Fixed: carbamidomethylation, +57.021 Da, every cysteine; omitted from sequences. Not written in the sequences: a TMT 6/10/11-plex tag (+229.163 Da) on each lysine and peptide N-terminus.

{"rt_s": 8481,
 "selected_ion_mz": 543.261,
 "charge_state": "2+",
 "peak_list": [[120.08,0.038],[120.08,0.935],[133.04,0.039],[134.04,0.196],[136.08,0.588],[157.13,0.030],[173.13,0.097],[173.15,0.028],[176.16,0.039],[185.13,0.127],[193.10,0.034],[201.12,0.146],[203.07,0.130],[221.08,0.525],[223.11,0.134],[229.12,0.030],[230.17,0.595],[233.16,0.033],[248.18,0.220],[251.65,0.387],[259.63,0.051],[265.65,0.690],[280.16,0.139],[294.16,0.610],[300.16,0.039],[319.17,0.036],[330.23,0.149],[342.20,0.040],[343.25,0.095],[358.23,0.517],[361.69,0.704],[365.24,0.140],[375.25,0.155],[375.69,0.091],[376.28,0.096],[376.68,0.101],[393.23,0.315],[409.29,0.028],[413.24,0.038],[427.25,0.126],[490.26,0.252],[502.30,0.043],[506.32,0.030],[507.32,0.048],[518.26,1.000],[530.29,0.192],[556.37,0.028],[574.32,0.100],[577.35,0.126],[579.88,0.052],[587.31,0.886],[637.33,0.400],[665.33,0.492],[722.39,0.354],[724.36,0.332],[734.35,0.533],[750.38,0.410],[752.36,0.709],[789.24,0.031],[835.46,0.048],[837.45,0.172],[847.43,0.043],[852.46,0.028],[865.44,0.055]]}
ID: QCFSLSD (0.99)
Chemical formula: C43[13C]4H73N10[15N]O16S | Calculated mass: 1084.5062 Da | Backbone bonds with an ion: 6 of 6 | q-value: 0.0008 | Source protein: Prolyl endopeptidase FAP (FAP, Q12884) | Taxon: Homo sapiens | Neutral mass: 1084.507 Da | Order not shown by the fragments: none
Labelled peaks:
* 134.04 = y1
* 221.08 = y2
* 358.23 = b1
* 518.26 = b2
* 665.33 = b3
* 752.36 = b4
* 865.44 = b5
* 203.07 = y2-18
* 734.35 = b4-18
* 847.43 = b5-18
* 330.23 = a1
* 490.26 = a2
* 637.33 = a3
* 724.36 = a4
* 837.45 = a5
* 120.08 = imm. F
* 133.04 = imm. C(cam)
* 230.17 = whole tag

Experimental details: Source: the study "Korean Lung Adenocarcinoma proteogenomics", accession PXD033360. Sample species: Homo sapiens. The sample: material: lung tissue; clinical group: never-smoker lung adenocarcinoma without EGFR or ALK alteration; extract: tryptic peptides, high-pH reversed-phase fraction, global proteome; fraction: 8. Digest: trypsin. The fragmentation method was HCD, and the measurements were made on Q Exactive.